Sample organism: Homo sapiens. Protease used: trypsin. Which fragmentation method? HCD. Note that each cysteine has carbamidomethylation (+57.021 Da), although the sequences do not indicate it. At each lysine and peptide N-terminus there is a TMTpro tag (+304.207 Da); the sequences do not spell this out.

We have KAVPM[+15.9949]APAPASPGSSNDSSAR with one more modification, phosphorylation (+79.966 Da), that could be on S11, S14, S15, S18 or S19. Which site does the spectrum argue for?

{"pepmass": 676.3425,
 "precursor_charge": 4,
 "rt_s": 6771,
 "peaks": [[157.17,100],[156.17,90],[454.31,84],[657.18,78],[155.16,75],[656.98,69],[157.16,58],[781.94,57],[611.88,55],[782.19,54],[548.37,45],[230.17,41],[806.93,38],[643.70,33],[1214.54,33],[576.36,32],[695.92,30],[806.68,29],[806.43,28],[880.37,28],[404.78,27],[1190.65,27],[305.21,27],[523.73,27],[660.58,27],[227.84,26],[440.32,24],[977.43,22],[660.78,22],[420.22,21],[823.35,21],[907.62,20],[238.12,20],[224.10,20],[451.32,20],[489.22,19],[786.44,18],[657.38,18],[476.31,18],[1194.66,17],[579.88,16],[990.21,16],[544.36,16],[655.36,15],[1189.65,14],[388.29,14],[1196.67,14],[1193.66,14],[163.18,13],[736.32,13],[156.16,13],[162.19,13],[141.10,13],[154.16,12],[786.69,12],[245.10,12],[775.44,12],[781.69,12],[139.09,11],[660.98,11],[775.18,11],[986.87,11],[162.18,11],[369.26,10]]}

The modification resides on S11; written in full, KAVPM[+15.9949]APAPAS[+79.9663]PGSSNDSSAR. y8 at 823.35, y9 at 880.37 and y10 at 977.43: consistent with S11, not with S14. y8 at 823.35, y9 at 880.37 and y10 at 977.43 can be matched with the modification on S11, but not with it on S15. The signal assigned to y4 at 420.22, y9 at 880.37 and y10 at 977.43 is compatible with S11 and not with S18.

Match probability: 99%
Annotated peaks:
305.21 → intact tag
369.26 → b1++
404.78 → b2++
420.22 → y4
454.31 → b3++
489.22 → y10++
523.73 → y11-H3PO4++
576.36 → b5++
611.88 → b6++
695.92 → b8++
736.32 → y7
823.35 → y8
880.37 → y9
907.62 → b3
977.43 → y10
1214.54 → y13-H3PO4